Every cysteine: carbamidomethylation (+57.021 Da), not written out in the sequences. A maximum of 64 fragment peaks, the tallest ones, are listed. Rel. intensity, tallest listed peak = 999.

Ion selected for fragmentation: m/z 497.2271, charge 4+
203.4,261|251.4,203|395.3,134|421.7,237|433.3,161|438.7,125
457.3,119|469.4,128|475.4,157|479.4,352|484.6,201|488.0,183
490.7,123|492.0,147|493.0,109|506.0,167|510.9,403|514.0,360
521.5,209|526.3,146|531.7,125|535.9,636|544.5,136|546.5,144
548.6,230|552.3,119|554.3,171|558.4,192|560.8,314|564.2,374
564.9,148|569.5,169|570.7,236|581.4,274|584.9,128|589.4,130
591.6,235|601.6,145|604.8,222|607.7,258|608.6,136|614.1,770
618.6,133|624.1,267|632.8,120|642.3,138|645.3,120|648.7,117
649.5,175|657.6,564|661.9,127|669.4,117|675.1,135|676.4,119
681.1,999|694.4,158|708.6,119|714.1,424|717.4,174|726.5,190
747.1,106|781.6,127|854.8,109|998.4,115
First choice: FMEQHPEMDFSKAKFN (very strong)
Calculated mass: 1984.8812 Da
Mass error: -0.9 ppm
Share of listed intensity explained: 16%
Backbone bonds with an ion: 6 of 15
Source protein: Nuclear migration protein nudC (NUDC, A0A6J0SGC2)
Peak assignments:
m/z 479.4: y4
m/z 544.5: y9++
m/z 589.4: y5-H2O
m/z 614.1: y15+++
m/z 657.6: y11++
m/z 694.4: y6
m/z 854.8: y14++

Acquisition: The sample was sourced from Pogona vitticeps. The proteins had been digested by trypsin. Analysis was carried out on Orbitrap Fusion Lumos. Fragments were measured at unit resolution, so match them within 0.5 m/z.